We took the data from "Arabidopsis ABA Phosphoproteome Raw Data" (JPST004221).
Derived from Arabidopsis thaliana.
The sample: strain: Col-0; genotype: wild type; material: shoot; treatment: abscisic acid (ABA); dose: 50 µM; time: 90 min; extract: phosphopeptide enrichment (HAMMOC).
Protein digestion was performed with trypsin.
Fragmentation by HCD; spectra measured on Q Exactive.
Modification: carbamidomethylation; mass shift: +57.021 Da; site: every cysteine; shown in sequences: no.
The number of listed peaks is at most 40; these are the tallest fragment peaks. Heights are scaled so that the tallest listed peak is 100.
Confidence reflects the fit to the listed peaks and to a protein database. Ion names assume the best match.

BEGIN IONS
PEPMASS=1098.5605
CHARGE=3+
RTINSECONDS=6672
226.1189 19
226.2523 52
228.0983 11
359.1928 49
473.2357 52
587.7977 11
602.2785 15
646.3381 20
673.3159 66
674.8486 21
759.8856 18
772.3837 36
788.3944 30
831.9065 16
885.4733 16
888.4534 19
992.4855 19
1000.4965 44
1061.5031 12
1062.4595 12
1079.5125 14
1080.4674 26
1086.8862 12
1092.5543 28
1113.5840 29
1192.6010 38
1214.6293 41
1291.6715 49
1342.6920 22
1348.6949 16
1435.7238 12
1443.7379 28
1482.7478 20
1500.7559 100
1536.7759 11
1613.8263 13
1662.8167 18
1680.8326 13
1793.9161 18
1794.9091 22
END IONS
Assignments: 359.1928 -> y3 | 473.2357 -> y4 | 587.7977 -> b11-18^2 | 602.2785 -> y5 | 646.3381 -> b12^2 | 673.3159 -> y6 | 674.8486 -> b13^2 | 759.8856 -> b15-18^2 | 772.3837 -> y7 | 788.3944 -> b16-18^2 | 831.9065 -> b17-18^2 | 885.4733 -> y8 | 888.4534 -> b18-18^2 | 992.4855 -> b9 | 1000.4965 -> y9 | 1061.5031 -> b10-18 | 1079.5125 -> b10 | 1092.5543 -> precursor-18^3 | 1113.5840 -> y10 | 1192.6010 -> b11 | 1214.6293 -> y11 | 1291.6715 -> b12 | 1342.6920 -> y12 | 1348.6949 -> b13 | 1435.7238 -> b14 | 1443.7379 -> y13 | 1482.7478 -> y14-18 | 1500.7559 -> y14 | 1536.7759 -> b15 | 1613.8263 -> y15 | 1662.8167 -> b17-18 | 1680.8326 -> b17 | 1793.9161 -> b18 | 1794.9091 -> b18 13C
What it could be:
#1 (pyro)-QSWDGPKPISIVGSTGSIGTQTLDIVAENPDK (0.99)
PTMs: cyclisation to pyroglutamate on the N-terminus
Formula: C144H229N37O51
Share of listed intensity explained: 88%
Bond coverage: 20 of 31
Observed mass: 3292.660 Da
Order not shown by the fragments: Q1-I9, G16-S17, P30-K32